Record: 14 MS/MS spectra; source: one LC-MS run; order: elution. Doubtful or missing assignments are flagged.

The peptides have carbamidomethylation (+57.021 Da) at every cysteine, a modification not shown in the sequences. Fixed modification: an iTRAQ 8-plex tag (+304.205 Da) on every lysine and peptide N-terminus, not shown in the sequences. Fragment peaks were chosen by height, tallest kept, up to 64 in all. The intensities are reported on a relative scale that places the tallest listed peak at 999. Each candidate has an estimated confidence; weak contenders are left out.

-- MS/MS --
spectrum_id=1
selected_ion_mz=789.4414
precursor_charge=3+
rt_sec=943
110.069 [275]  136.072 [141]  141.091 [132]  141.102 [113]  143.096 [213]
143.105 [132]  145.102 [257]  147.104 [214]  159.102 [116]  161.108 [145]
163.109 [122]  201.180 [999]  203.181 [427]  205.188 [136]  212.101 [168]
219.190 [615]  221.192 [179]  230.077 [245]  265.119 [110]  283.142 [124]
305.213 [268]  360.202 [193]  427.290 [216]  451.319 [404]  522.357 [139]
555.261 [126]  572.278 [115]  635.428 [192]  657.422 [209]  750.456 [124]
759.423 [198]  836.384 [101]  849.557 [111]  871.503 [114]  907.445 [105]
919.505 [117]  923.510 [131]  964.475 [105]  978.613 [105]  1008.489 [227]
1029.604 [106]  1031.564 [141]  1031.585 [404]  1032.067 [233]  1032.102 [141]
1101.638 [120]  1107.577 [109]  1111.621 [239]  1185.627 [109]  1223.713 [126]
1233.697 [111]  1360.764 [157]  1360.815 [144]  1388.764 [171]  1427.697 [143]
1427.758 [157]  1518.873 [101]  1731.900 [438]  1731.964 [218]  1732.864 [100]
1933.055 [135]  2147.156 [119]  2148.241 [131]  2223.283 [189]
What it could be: no confident match

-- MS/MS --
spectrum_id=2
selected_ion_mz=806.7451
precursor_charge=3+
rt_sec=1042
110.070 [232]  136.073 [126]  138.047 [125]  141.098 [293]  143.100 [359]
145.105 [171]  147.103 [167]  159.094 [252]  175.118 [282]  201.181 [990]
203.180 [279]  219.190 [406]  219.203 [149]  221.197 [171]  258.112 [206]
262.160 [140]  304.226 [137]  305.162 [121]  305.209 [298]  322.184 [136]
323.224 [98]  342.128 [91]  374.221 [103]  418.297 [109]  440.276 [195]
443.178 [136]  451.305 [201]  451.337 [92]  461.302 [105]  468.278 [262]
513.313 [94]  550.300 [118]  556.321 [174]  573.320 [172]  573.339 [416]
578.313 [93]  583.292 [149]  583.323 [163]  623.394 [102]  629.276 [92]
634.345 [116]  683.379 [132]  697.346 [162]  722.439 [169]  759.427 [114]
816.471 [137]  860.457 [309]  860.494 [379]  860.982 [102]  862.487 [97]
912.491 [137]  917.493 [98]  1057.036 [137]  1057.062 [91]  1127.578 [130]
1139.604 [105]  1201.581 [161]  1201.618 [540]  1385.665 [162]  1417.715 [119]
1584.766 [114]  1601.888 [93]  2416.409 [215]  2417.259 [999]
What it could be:
  YN[Deamidated]NSKPEDTWPTISR isolated at M+1 | 0.80
  YNN[Deamidated]SKPEDTWPTISR isolated at M+1 | 0.10
Peak annotations (top candidate):
imm. W: 159.094
y1: 175.118
a1: 440.276
b1: 468.278
y5: 573.339
b2: 583.292
b3: 697.346
y6: 759.427
y7: 860.457
y10: 1201.581
prec: 2417.259

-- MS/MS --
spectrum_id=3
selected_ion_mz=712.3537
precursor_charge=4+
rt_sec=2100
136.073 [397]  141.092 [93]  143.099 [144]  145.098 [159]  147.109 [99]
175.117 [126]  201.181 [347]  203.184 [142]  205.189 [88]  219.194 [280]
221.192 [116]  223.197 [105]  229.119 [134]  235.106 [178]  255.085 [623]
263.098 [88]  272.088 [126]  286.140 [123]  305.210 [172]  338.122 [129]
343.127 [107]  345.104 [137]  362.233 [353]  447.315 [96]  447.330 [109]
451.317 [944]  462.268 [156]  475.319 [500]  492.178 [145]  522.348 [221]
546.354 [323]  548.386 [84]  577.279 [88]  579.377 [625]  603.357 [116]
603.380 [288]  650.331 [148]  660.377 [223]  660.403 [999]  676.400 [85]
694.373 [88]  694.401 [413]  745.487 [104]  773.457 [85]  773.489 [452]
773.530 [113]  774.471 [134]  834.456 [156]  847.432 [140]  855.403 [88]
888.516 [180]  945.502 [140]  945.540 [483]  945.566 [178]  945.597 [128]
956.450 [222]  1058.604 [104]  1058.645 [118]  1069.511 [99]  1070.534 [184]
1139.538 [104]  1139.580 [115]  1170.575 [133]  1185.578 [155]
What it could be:
  GLAGGLN[Deamidated]GLNSSAMIDGGDFDGAK | 0.95
Peak annotations:
int. LN[Deamidated]: 229.119
int. GLN[Deamidated]: 286.140
int. DGGD: 345.104
b1: 362.233
a2: 447.330
y1: 451.317
b2: 475.319
y2: 522.348
b3: 546.354
y3: 579.377
b4: 603.380
b5: 660.403
y4-H2O: 676.400
y4: 694.401
a6: 745.487
b6: 773.489
b7: 888.516
b8: 945.540
b9: 1058.604
y8: 1070.534
y9: 1185.578

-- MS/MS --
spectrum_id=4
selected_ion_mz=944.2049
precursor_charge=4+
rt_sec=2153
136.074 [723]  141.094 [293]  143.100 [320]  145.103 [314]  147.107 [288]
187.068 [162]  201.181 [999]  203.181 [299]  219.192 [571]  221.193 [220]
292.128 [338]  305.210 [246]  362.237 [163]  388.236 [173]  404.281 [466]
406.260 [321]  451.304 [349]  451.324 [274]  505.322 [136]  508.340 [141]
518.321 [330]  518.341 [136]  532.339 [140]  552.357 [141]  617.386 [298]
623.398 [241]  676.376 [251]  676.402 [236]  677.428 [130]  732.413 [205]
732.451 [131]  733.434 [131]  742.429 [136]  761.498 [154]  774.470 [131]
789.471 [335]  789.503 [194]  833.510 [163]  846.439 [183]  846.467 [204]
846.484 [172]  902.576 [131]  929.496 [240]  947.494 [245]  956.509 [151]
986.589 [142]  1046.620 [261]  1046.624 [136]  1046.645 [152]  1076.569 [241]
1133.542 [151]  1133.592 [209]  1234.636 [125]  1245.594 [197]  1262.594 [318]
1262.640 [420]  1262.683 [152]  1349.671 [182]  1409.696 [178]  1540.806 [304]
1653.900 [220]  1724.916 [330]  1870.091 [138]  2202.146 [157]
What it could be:
  VNVN[Deamidated]NTEGEFYQYSVALSYEDGRPVEGK | 0.85
  VNVNN[Deamidated]TEGEFYQYSVALSYEDGRPVEGK | 0.10
Same sequence; the site is what is uncertain.
Peak annotations (top candidate):
imm. Y: 136.074
b1: 404.281
y1: 451.324
y2: 508.340
b2: 518.321
b3: 617.386
b4: 732.413
y5: 833.510
b5: 846.467
b6-H2O: 929.496
b6: 947.494
y7: 1046.624
b7: 1076.569
b8: 1133.592
b9-NH3: 1245.594
b9: 1262.594
y21 2+: 1349.671
b10: 1409.696
y11: 1540.806
y12: 1653.900
y13: 1724.916
y17: 2202.146

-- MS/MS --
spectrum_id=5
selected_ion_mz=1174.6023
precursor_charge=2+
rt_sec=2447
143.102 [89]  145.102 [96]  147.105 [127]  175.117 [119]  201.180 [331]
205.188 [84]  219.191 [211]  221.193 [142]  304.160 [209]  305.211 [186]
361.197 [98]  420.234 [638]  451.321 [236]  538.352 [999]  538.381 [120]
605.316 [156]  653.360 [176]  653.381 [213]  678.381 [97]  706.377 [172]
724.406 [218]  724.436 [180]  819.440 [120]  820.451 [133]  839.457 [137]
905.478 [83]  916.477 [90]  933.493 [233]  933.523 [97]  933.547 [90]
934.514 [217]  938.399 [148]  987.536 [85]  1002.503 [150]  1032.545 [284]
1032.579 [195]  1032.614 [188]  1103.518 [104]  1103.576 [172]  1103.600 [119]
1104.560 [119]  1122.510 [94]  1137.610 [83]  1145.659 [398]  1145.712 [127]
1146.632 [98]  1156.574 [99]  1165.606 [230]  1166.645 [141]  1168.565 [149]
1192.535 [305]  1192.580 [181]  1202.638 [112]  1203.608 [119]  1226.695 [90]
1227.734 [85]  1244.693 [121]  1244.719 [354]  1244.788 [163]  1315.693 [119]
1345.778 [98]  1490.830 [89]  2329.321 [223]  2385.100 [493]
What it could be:
  DGQTLNVLVTYDAN[Deamidated]SK isolated at M+1 | 0.90
Peak annotations:
tag ion: 305.211
b1: 420.234
y1: 451.321
y2: 538.352
b3: 605.316
y3: 653.381
b4: 706.377
y4: 724.406
b5: 819.440
b5 M+1: 820.451
y5: 839.457
b6-NH3: 916.477
b6: 933.493
y6: 1002.503
b7: 1032.579
b8: 1145.659
prec-NH3 2+: 1165.606
y8: 1202.638
b9-H2O: 1226.695
b9: 1244.719
y9: 1315.693
b10: 1345.778
b11-H2O: 1490.830

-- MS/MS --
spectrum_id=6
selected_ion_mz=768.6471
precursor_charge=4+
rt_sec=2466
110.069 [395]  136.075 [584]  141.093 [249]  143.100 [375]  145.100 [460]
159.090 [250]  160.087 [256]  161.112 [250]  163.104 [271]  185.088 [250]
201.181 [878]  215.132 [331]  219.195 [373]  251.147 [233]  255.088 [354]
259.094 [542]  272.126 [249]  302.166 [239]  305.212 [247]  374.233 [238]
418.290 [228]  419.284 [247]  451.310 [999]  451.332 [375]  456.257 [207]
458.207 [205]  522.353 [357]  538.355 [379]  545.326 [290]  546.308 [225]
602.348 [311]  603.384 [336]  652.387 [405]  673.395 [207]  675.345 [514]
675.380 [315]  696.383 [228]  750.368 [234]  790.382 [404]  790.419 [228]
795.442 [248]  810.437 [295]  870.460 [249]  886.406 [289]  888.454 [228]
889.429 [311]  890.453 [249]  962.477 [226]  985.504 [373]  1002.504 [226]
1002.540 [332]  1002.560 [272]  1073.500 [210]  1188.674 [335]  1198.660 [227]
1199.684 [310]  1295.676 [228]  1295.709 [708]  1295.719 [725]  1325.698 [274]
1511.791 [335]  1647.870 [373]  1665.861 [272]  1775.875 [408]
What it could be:
  SSLYDALRN[Deamidated]ANHQPPVLVDLSWNR isolated at M+1 | 0.75
  other | 0.25
Peak annotations:
imm. H: 110.069
imm. Y: 136.075
imm. W: 159.090
tag ion: 305.212
int. DALR: 456.257
y3-NH3: 458.207
y5: 675.345
y6: 790.382
b5: 870.460
b13 2+: 888.454
b15 2+: 985.504
y8: 1002.540
y10: 1198.660
y11: 1295.709
b9: 1325.698
b12: 1647.870
b13: 1775.875

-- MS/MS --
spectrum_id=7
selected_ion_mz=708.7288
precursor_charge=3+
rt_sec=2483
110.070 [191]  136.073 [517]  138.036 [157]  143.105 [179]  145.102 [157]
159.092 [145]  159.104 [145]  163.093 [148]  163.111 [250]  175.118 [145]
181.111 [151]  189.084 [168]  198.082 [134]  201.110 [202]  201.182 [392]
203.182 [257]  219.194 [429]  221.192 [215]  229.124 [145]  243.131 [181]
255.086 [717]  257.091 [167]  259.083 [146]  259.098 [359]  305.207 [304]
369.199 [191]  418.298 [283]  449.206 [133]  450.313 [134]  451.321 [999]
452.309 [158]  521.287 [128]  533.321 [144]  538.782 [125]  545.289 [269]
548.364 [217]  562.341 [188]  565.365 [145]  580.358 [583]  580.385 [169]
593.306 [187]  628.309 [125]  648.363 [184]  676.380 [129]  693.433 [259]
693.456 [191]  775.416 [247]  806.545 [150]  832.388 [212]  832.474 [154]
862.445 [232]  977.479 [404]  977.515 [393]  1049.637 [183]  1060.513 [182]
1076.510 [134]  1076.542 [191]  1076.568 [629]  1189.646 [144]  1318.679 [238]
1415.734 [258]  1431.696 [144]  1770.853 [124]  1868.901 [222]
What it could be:
  LN[Deamidated]NQSDVLELLEK | 0.95
Peak annotations:
b1: 418.298
y1: 451.321
b2: 533.321
y2-H2O: 562.341
y7-H2O 2+: 565.365
y2: 580.358
y3: 693.456
b4: 775.416
b5: 862.445
b6: 977.479
b7: 1076.542
b8: 1189.646
b9: 1318.679

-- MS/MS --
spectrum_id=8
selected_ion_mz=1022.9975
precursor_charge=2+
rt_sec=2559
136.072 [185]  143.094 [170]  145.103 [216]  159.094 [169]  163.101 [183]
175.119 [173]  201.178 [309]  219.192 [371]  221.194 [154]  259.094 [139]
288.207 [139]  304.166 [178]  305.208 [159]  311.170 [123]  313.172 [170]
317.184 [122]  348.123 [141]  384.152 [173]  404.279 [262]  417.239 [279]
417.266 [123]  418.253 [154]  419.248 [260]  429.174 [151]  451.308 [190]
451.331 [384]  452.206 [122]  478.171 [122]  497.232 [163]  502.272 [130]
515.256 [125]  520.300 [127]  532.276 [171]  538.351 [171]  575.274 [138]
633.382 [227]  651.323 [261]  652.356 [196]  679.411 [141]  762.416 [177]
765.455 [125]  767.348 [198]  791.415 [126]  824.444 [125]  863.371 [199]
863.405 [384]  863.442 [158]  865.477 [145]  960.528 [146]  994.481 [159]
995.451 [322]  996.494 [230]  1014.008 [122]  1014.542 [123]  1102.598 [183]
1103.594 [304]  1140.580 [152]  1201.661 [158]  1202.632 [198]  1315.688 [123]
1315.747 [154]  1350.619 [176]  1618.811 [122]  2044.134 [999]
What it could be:
  NTLEAAFNAEFN[Deamidated]EIR isolated at M+1 | 0.45
  NTLEAAFN[Deamidated]AEFN[Deamidated]EIR | 0.20
  other | 0.35
A deamidated peptide is hard to tell from a heavier isotope of the unmodified one.
Peak annotations (top candidate):
y1: 175.119
y2: 288.207
tag ion: 305.208
y3: 417.239
b1: 419.248
y8 2+: 497.232
y4-NH3: 515.256
b2: 520.300
y4: 532.276
b3: 633.382
b4: 762.416
prec-NH3 2+: 1014.008

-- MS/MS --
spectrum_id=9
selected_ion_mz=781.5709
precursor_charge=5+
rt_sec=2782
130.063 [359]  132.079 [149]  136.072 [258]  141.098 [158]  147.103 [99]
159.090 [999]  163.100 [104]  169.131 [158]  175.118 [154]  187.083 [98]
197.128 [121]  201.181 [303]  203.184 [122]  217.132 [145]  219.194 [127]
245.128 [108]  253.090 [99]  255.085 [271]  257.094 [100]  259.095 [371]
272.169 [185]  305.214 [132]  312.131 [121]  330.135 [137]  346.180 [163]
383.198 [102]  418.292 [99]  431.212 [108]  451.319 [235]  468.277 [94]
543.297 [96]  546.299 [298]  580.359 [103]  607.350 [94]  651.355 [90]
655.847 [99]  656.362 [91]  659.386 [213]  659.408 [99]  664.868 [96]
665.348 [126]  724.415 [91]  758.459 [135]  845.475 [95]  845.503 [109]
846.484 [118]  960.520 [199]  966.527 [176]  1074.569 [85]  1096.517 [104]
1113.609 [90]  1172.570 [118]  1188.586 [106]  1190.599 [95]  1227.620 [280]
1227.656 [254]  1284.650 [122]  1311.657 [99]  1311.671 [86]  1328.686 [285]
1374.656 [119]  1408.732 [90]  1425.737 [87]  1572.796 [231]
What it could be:
  YRPSSAFNTPFWTTNSGNPVWNNN[Deamidated]SVLTVGNR isolated at M+1 | 0.30
  YRPSSAFNTPFWTTN[Deamidated]SGNPVWNNN[Deamidated]SVLTVGNR | 0.25
  YRPSSAFNTPFWTTNSGN[Deamidated]PVWNNN[Deamidated]SVLTVGNR | 0.20
  other | 0.25
Peak annotations (top candidate):
imm. W: 159.090
y1: 175.118
int. PV: 197.128
int. PF-CO: 217.132
int. PF: 245.128
tag ion: 305.214
y3: 346.180
b1: 468.277
y5: 546.299
b2-NH3: 607.350
b9-H2O 2+: 655.847
y6: 659.386
y7: 758.459
y8: 845.475
y8 M+1: 846.484
y9: 960.520
b6: 966.527
y10: 1074.569
b7: 1113.609
y11: 1188.586
b8: 1227.656
b9-NH3: 1311.657
b9: 1328.686
y12: 1374.656
b10-NH3: 1408.732
b10: 1425.737
b11: 1572.796

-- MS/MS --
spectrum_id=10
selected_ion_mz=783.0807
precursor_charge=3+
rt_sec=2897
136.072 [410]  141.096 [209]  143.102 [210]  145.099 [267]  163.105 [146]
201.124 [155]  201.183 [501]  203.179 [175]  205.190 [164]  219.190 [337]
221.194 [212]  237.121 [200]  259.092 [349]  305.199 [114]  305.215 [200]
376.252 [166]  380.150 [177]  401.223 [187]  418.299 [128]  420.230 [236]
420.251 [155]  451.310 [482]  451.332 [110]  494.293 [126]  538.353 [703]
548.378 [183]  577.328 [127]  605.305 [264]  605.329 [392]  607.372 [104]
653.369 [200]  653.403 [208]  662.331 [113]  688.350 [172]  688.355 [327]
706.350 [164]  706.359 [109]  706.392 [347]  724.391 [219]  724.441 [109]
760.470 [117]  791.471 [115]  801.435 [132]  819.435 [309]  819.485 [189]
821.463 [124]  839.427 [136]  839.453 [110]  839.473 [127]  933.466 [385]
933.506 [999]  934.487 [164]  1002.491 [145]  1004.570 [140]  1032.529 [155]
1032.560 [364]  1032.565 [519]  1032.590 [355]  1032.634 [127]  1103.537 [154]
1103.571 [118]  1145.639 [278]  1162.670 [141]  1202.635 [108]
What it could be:
  N[Deamidated]GQTLNVLVTYDAN[Deamidated]SK | 0.95
Peak annotations:
tag ion: 305.215
y5 2+: 420.230
y1: 451.310
y2: 538.353
a3: 577.328
b3: 605.329
y3: 653.369
b4-H2O: 688.355
b4: 706.359
y4-H2O: 706.392
b5-H2O: 801.435
b5: 819.435
y12 2+: 821.463
y5: 839.453
b6: 933.506
y6: 1002.491
a7: 1004.570
b7: 1032.565
y7: 1103.537
b8: 1145.639
y8: 1202.635

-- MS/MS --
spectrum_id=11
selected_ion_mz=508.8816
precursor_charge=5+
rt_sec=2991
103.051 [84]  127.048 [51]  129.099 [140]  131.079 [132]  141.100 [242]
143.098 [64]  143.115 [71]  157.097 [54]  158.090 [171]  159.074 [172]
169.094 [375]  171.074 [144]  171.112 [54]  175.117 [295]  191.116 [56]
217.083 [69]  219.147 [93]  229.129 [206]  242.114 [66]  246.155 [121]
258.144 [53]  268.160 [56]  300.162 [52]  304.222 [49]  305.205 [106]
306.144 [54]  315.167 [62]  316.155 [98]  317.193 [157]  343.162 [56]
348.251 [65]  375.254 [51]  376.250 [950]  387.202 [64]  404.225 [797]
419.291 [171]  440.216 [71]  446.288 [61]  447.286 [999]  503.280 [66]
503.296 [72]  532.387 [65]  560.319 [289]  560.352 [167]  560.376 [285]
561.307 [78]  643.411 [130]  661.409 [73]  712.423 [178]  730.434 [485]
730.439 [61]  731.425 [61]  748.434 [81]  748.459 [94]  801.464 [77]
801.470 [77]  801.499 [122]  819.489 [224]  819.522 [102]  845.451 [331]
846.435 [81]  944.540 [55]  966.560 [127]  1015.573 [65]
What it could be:
  AALTSAFVTDFPAVN[Deamidated]GLGVSAAR | 0.90
Peak annotations:
int. GV: 157.097
y1-NH3: 158.090
int. AV: 171.112
y1: 175.117
int. TD: 217.083
y2-NH3: 229.129
y2: 246.155
int. VSA: 258.144
y3-NH3: 300.162
int. SAF: 306.144
int. GVSA: 315.167
y3: 317.193
int. AVN[Deamidated]G: 343.162
a1: 348.251
b1: 376.250
y4-NH3: 387.202
y4: 404.225
a2: 419.291
int. PAVN[Deamidated]G: 440.216
b2: 447.286
y5: 503.296
y6: 560.319
b3: 560.376
b4-H2O: 643.411
b4: 661.409
y8-H2O: 712.423
y8: 730.434
b5-H2O: 730.439
b5: 748.459
b6-H2O: 801.470
b6: 819.489
y9: 845.451
b7: 966.560

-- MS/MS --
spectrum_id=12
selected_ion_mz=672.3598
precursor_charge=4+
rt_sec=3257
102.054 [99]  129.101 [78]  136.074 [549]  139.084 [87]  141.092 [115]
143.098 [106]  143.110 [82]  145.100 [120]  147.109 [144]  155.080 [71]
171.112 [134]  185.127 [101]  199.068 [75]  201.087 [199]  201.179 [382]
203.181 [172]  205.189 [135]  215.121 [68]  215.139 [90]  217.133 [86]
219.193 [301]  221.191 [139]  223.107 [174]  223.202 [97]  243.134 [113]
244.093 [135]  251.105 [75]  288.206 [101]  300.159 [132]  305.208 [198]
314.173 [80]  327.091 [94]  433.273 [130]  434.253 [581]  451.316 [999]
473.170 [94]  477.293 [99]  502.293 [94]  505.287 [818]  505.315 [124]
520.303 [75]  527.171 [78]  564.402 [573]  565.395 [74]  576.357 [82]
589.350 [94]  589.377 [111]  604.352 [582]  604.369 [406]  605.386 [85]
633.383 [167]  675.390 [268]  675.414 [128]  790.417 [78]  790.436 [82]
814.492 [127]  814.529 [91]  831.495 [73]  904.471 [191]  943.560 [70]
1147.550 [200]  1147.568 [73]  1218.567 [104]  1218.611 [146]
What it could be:
  EAVAN[Deamidated]NNEAIVAELESYLK | 0.85
  EAVANN[Deamidated]NEAIVAELESYLK | 0.10
Same sequence; the site is what is uncertain.
Peak annotations (top candidate):
imm. E: 102.054
imm. Y: 136.074
int. AV: 171.112
int. AI: 185.127
int. EA: 201.087
int. EL-CO: 215.139
int. EL: 243.134
int. NE: 244.093
b1: 434.253
y1: 451.316
a2: 477.293
b2: 505.287
y6-NH3 2+: 520.303
y2: 564.402
a3: 576.357
b3: 604.369
b4: 675.390
b5: 790.417
y4: 814.492
b6: 904.471
b8: 1147.550
b9: 1218.611

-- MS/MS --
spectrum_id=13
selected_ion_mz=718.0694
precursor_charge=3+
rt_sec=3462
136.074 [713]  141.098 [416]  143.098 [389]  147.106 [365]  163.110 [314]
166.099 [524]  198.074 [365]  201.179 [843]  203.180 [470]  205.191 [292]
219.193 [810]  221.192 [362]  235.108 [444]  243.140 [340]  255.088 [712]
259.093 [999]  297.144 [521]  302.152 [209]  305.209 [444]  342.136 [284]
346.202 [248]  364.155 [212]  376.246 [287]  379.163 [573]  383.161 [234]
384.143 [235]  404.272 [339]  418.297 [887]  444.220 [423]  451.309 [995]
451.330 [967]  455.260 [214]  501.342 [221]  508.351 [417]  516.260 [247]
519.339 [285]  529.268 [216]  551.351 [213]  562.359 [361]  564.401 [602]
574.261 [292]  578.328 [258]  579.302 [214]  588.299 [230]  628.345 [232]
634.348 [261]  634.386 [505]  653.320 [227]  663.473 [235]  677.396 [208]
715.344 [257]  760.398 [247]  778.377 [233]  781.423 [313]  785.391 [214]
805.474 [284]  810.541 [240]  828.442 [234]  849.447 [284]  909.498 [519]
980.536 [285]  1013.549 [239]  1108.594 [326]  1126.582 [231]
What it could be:
  LTN[Deamidated]FQAQFSFVIK | 0.65
  LTNFQ[Deamidated]AQFSFVIK | 0.30
Same sequence; the site is what is uncertain.
Peak annotations (top candidate):
b1: 418.297
y2: 564.401
y3: 663.473
y9-H2O 2+: 677.396
y4: 810.541
b5: 909.498
b6: 980.536
b7: 1108.594

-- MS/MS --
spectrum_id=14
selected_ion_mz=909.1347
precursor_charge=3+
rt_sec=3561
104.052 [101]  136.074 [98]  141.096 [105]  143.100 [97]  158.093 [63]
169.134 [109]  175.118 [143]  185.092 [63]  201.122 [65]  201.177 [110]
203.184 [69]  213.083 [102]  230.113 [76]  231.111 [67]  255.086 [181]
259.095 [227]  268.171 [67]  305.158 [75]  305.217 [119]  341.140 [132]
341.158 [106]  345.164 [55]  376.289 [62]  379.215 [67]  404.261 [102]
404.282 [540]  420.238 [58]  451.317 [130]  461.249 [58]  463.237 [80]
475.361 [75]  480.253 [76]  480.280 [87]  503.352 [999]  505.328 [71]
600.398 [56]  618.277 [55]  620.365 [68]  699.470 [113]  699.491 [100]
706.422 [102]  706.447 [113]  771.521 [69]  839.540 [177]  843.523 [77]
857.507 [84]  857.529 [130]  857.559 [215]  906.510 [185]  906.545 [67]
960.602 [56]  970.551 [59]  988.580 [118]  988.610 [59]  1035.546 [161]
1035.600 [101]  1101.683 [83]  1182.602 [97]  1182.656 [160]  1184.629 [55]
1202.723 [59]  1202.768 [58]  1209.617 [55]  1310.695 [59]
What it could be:
  VVPVASMLTPN[Deamidated]QFEAELLTGFR isolated at M+1 | 0.75
  VVPVASMLTPNQ[Deamidated]FEAELLTGFR isolated at M+1 | 0.05
  VVPVASMLTPN[Deamidated]Q[Deamidated]FEAELLTGFR | 0.05
A deamidated peptide is hard to tell from a heavier isotope of the unmodified one.
Peak annotations (top candidate):
imm. M: 104.052
y1-NH3: 158.093
y1: 175.118
y2-NH3: 305.158
a1: 376.289
y3: 379.215
b1: 404.282
y4-NH3: 463.237
a2: 475.361
y4: 480.253
b2: 503.352
b3: 600.398
b4: 699.470
y6: 706.422
b6-H2O: 839.540
b6: 857.529
y8: 906.510
b7-H2O: 970.551
b7: 988.580
y9: 1035.546
b8: 1101.683
y10: 1182.602
b9: 1202.723
y11: 1310.695

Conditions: Sample from Arachis hypogaea. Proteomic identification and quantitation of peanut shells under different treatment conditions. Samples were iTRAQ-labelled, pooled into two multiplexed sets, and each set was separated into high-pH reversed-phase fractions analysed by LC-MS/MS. Conditions of this sample: run type: fraction series; material: shell; extract: high-pH reversed-phase peptide fraction; itraq channels: mixed treatment conditions. Digest: trypsin. What were the spectra measured on? TripleTOF 5600.